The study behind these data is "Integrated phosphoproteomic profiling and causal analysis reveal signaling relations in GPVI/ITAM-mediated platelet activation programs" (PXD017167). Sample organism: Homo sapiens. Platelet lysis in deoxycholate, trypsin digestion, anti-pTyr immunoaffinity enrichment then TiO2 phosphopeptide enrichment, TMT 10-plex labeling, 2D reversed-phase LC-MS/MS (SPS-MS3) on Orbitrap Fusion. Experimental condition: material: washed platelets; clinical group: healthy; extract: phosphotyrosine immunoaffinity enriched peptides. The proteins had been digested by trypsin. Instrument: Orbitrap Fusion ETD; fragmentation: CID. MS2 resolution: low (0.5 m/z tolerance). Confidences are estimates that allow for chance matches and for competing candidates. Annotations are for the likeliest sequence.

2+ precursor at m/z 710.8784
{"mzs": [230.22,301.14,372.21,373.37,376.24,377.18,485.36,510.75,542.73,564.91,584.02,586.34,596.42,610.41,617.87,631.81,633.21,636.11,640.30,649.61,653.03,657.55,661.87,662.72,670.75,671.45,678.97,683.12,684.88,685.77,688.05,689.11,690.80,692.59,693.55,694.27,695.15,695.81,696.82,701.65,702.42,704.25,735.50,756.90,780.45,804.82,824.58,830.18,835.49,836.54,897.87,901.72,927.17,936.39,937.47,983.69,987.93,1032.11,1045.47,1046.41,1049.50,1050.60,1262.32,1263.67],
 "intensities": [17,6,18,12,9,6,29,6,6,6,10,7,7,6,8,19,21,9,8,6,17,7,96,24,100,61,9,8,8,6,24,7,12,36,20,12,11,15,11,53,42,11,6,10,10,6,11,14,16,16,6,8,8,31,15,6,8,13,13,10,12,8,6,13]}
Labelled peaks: 301.14 is b1, 372.21 is b2, 376.24 is y1, 485.36 is b3, 586.34 is b4, 701.65 is prec-H2O++, 835.49 is y4, 936.39 is y5, 937.47 is y5 isotope, 1045.47 is b7, 1046.41 is b7 isotope, 1049.50 is y6, 1050.60 is y6 isotope
Rank 1: (+229.16)-AAITSY(+79.97)EK(+229.16) (prob. 95%)
Formula: C55[13C]8H104N11[15N]2O21P; Theoretical neutral mass: 1419.7416 Da; Organism: Homo sapiens; Precursor neutral mass: 1419.742 Da; Order not shown by the fragments: S5-E7